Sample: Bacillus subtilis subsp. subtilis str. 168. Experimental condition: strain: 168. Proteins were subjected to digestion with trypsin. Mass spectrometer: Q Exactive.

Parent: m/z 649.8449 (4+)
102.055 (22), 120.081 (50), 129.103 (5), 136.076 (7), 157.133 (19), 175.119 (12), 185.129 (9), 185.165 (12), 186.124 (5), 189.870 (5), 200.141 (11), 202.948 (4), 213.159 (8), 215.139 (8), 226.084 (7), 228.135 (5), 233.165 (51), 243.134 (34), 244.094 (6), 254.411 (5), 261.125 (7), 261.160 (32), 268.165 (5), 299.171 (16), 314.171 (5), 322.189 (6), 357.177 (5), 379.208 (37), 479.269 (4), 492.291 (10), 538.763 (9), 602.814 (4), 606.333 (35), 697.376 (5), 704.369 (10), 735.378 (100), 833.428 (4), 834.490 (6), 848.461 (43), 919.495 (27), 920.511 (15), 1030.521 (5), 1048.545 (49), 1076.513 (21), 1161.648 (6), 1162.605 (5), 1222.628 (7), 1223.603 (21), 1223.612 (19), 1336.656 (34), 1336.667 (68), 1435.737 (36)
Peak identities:
* 175.12 = y1+
* 322.19 = y2+
* 379.21 = y3+
* 492.29 = y4+
* 606.33 = y5+
* 735.38 = y6+
* 848.46 = y7+
* 919.50 = y8+
* 1048.55 = y9+
* 261.16 = b2+
* 697.38 = b6+
* 1222.63 = b10+
* 1336.67 = b11+
* 1435.74 = b12+
* 1030.52 = y9-H2O+
* 602.81 = b10-H2O++
* 233.17 = a2+
* 157.13 = internal-AI-CO
* 185.13 = internal-AI
* 185.17 = internal-VL-CO
* 200.14 = internal-NL-CO
* 213.16 = internal-VL
* 215.14 = internal-IE-CO
* 226.08 = internal-EN-H2O
* 228.14 = internal-NL
* 243.13 = internal-IE
* 244.09 = internal-EN
* 314.17 = internal-LEA
* 357.18 = internal-IEN
* 102.06 = E immonium
* 120.08 = F immonium
Interpretation: IFVEAHPWIENVLEAIENLGFR - confident
Mods: none; Chemical formula: C122H182N30O33; Theoretical neutral mass: 2595.3486 Da; Mass error: +0.7 ppm; Backbone bonds with an ion: 14 of 21; Protein: Sporulation-control protein spo0M (spo0M, P71088); Location: 132-153; Organism: Bacillus subtilis; Neutral mass: 2595.350 Da; Order not shown by the fragments: I1-F2, V3-H6, P7-E10